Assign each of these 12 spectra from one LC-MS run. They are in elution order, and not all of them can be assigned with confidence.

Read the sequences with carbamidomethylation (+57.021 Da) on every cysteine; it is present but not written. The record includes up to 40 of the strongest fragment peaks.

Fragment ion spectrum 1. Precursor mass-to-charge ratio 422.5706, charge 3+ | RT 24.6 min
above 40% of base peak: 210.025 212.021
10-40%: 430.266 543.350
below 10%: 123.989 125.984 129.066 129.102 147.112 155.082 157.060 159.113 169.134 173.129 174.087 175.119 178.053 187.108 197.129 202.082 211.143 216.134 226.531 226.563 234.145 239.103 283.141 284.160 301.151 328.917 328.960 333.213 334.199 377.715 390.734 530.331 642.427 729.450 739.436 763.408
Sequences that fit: {"QANVVSHELIR": "90%"}
Formula: C54H92N18O17
Calculated monoisotopic mass: 1264.6888 Da
Matched intensity: 3%
Backbone bonds with an ion: 4 of 10
Source protein: Serine/threonine-protein kinase TOR (FOMPIDRAFT_1030078, S8E905)
Matched peaks: 175.119 -> y1; 334.199 -> y5++; 377.715 -> y6++; 530.331 -> y4

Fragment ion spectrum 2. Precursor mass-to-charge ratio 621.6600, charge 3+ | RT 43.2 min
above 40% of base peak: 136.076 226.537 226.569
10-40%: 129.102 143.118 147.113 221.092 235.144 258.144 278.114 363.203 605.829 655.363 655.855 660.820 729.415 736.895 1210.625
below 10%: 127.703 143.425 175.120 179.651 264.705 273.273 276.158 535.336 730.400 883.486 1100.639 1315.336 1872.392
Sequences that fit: {"YGGIYVGSLSHPDIKEK": "99%"}
Formula: C85H131N21O26
Calculated monoisotopic mass: 1861.9574 Da
Matched intensity: 51%
Backbone bonds with an ion: 8 of 16
Source protein: Pyruvate decarboxylase (FOMPIDRAFT_1025354, S8DTF3)
Matched peaks: 129.102 -> y1-H2O; 136.076 -> immonium Y; 147.113 -> y1; 221.092 -> b2; 258.144 -> y2-H2O; 276.158 -> y2; 278.114 -> b3; 605.829 -> y11++; 655.363 -> y12++; 729.415 -> y6; 736.895 -> y13++; 1210.625 -> y11

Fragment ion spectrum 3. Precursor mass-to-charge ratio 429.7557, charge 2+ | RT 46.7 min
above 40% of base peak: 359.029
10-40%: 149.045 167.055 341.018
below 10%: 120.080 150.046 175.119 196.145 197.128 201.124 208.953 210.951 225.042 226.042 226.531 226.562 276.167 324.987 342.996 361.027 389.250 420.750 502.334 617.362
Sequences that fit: {"QLDLLTR": "90%"}
Formula: C37H67N11O12
Calculated monoisotopic mass: 857.4971 Da
Matched intensity: 6%
Backbone bonds with an ion: 5 of 6
Matched peaks: 175.119 -> y1; 276.167 -> y2; 389.250 -> y3; 420.750 -> precursor-H2O++; 502.334 -> y4; 617.362 -> y5

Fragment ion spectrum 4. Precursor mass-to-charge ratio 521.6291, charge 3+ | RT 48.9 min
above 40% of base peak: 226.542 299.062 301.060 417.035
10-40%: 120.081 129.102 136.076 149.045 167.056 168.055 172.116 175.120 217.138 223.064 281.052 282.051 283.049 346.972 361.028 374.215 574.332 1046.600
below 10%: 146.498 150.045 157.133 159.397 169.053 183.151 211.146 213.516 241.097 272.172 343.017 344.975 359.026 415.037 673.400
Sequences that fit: {"MIGSKPLYVSLAQR": "90%"}
Formula: C70H119N19O19S
Calculated monoisotopic mass: 1561.8650 Da
Matched intensity: 17%
Backbone bonds with an ion: 5 of 13
Matched peaks: 136.076 -> immonium Y; 175.120 -> y1; 217.138 -> a2; 374.215 -> y3; 574.332 -> y5; 673.400 -> y6; 1046.600 -> y9

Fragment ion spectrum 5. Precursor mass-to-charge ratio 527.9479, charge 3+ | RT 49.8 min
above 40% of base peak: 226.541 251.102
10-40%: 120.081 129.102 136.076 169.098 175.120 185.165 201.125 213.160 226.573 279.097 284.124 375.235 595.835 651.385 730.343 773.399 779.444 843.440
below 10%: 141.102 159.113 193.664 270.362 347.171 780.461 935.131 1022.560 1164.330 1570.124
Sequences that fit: {"DYLPADKQYLVTR": "99%"}
Formula: C72H112N18O22
Calculated monoisotopic mass: 1580.8199 Da
Matched intensity: 39%
Backbone bonds with an ion: 7 of 12
Matched peaks: 136.076 -> immonium Y; 175.120 -> y1; 251.102 -> a2; 279.097 -> b2; 284.124 -> internal PAD; 375.235 -> y3; 595.835 -> y10++; 651.385 -> y5; 779.444 -> y6; 1022.560 -> y8

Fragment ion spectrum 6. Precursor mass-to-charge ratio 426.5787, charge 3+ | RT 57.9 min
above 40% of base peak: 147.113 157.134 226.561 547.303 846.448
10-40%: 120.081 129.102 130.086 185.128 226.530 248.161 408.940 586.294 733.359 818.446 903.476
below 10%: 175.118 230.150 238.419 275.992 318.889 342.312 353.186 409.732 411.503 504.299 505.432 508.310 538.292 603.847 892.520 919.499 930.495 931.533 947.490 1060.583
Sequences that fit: {"ALSNLRDFLTK": "99%"}
Formula: C57H96N16O17
Calculated monoisotopic mass: 1276.7139 Da
Matched intensity: 54%
Backbone bonds with an ion: 6 of 10
Matched peaks: 120.081 -> immonium F; 129.102 -> y1-H2O; 130.086 -> y1-NH3; 147.113 -> y1; 157.134 -> a2; 185.128 -> b2; 230.150 -> y2-H2O; 248.161 -> y2; 508.310 -> y4; 538.292 -> y9-H2O++; 547.303 -> y9++; 603.847 -> y10++; 892.520 -> y7

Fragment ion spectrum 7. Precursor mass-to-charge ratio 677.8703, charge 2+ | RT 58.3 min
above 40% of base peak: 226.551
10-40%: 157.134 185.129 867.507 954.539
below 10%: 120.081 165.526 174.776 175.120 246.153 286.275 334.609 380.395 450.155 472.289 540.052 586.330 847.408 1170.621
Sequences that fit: {"ALTDSPALNPLSR": "99%"}
Formula: C58H99N17O20
Calculated monoisotopic mass: 1353.7252 Da
Matched intensity: 40%
Backbone bonds with an ion: 6 of 12
Matched peaks: 157.134 -> a2; 175.120 -> y1; 185.129 -> b2; 472.289 -> y4; 586.330 -> y5; 867.507 -> y8; 954.539 -> y9; 1170.621 -> y11

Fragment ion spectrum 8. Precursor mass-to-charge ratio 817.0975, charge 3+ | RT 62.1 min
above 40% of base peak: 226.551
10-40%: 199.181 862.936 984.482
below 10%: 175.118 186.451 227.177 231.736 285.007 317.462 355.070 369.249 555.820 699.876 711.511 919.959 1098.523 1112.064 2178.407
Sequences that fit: {"IIAAIENPNDVCVISARPFGHR": "90%"}
Formula: C107H173N33O31S
Calculated monoisotopic mass: 2448.2696 Da
Matched intensity: 36%
Backbone bonds with an ion: 7 of 21
Source protein: Small ribosomal subunit protein uS2 (RPS0, S8FGR9)
Matched peaks: 175.118 -> y1; 199.181 -> a2; 227.177 -> b2; 369.249 -> b4; 699.876 -> y12++; 862.936 -> y15++; 919.959 -> y16++; 984.482 -> y17++; 1112.064 -> y20++

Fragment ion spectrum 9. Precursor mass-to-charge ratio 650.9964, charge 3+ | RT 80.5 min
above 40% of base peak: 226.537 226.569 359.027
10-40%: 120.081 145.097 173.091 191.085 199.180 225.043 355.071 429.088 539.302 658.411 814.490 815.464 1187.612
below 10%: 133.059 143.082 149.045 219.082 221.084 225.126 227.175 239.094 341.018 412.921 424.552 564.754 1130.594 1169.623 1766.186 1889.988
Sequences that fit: {"LISMDGFGTDVYIHLNR": "90%"}
Formula: C87H135N23O26S
Calculated monoisotopic mass: 1949.9669 Da
Matched intensity: 19%
Backbone bonds with an ion: 4 of 16
Matched peaks: 120.081 -> immonium F; 199.180 -> a2; 227.175 -> b2; 539.302 -> y4; 1130.594 -> y9; 1187.612 -> y10

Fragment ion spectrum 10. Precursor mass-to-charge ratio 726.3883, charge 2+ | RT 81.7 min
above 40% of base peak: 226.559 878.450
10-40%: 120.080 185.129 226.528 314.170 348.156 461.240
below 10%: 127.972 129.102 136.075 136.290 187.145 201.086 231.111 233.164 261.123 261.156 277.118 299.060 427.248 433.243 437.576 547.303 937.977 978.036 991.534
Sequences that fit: {"IAEFIPYAPFQR": "90%"}
Formula: C71H102N16O17
Calculated monoisotopic mass: 1450.7609 Da
Matched intensity: 58%
Backbone bonds with an ion: 5 of 11
Source protein: Cytochrome P450 (FOMPIDRAFT_38782, S8EK59)
Matched peaks: 120.080 -> immonium F; 136.075 -> immonium Y; 185.129 -> b2; 201.086 -> internal AE; 261.123 -> internal PY; 277.118 -> internal EF; 314.170 -> b3; 348.156 -> internal AEF; 433.243 -> a4; 461.240 -> b4; 547.303 -> y4; 878.450 -> y7; 991.534 -> y8

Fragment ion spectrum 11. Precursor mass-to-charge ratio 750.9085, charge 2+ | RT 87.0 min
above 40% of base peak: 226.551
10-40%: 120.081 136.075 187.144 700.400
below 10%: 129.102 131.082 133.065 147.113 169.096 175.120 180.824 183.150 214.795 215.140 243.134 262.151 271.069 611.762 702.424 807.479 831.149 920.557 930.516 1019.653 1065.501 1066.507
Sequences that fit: {"TLVEQMVPLLDSR": "90%"}
Formula: C65H113N17O21S
Calculated monoisotopic mass: 1499.8018 Da
Matched intensity: 19%
Backbone bonds with an ion: 5 of 12
Matched peaks: 175.120 -> y1; 187.144 -> a2; 215.140 -> b2; 262.151 -> y2; 700.400 -> y6; 930.516 -> y8

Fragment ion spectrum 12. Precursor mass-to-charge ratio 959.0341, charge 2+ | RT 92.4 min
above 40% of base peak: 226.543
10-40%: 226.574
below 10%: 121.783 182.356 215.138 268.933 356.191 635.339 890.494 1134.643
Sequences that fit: {"IGNALNVTGPFNIQFIAK": "60%"}
Matched peaks: 356.191 -> b4; 1134.643 -> y10

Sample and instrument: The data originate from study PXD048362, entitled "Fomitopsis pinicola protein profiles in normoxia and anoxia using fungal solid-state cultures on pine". Origin (species): Fomitopsis pinicola. The protease here was trypsin. The instrument in this experiment was Orbitrap Exploris 480.